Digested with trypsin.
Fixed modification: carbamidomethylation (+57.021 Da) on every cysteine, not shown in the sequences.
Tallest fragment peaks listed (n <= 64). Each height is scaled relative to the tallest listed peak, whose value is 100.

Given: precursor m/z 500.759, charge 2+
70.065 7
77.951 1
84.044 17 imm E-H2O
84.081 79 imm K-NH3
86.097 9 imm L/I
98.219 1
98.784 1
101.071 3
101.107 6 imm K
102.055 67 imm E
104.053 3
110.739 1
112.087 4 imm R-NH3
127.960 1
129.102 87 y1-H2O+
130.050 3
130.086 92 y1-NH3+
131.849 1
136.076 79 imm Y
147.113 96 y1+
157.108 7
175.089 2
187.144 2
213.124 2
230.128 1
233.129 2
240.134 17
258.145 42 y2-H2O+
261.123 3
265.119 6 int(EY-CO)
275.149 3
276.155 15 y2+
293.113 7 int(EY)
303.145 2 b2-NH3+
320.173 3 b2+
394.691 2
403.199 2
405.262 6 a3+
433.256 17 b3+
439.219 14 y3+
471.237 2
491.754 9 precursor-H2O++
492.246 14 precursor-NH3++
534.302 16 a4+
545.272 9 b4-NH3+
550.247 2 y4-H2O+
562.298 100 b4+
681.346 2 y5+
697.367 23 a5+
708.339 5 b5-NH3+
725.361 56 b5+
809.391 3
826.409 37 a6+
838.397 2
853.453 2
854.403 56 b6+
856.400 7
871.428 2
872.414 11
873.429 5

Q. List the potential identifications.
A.
#1 RYLEYEK | 0.98